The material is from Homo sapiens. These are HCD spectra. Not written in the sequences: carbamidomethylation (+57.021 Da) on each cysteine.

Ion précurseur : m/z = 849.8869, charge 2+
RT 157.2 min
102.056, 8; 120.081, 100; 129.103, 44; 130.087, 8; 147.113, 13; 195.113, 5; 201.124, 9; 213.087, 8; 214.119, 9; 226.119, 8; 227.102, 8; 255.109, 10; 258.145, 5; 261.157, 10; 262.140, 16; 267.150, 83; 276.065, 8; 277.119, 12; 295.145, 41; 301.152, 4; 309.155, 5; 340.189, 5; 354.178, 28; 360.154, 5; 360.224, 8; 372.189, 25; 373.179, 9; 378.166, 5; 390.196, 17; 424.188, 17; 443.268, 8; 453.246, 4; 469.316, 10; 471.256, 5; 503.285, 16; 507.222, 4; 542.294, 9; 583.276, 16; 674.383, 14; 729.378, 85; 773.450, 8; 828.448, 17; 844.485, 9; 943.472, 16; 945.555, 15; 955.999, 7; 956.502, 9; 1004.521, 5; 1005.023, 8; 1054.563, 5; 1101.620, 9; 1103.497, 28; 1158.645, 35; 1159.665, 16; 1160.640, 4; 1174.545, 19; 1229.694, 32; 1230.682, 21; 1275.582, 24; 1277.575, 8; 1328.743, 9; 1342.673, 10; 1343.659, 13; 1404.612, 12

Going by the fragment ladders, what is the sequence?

The precursor's neutral mass is 1697.759 Da, given m/z 849.8869 and charge 2+.

Reading the y ions from the C-terminus, with water plus a proton (19.018) as the start:
y1 147.113: +128.095 = K
y2 262.140: +115.027 = D
y3 390.196: +128.056 = Q
y4 503.285: +113.089 = L/I
y6 729.378: +226.093 = a gap consistent with E + P
y7 828.448: +99.070 = V
y8 943.472: +115.024 = D
y9 1103.497: +160.025 = C(+57.02)
y10 1174.545: +71.048 = A
y11 1275.582: +101.037 = T
y12 1404.612: +129.030 = perhaps E
From the final y ion to the full peptide (MH+): 294.15 = perhaps F + F

Here is the b series, read from the N-terminus and starting from a proton (1.007):
b2 295.145: +294.138 = perhaps F + F
b3 424.188: +129.043 = perhaps E

These singly charged ions give only part of the sequence: (294.138 Da)(129.043 Da)TACDV(226.093 Da)LQDK. Each L may be isoleucine.

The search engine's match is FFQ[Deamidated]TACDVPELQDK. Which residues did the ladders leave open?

294.138: FF, 294.137 by calculation
129.043: Q[Deamidated], 129.043 by calculation
226.093: PE, 226.095 by calculation
The peptide's calculated mass is 1697.761 Da.

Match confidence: 0.99
Peak labels:
  102.056 imm. E
  120.081 imm. F
  129.103 y1-H2O
  130.087 y1-NH3
  147.113 y1
  227.102 internal-PE
  262.140 y2
  267.150 a2
  276.065 internal-CD
  277.119 internal-FQ[Deamidated]
  295.145 b2
  340.189 internal-PEL
  360.154 internal-FQ[Deamidated]T-H2O
  372.189 y3-H2O
  373.179 y3-NH3
  378.166 internal-FQ[Deamidated]T
  390.196 y3
  424.188 b3
  503.285 y4
  507.222 b4-H2O
  583.276 internal-PELQD
  729.378 y6
  828.448 y7
  943.472 y8
  1103.497 y9
  1174.545 y10
  1275.582 y11
  1404.612 y12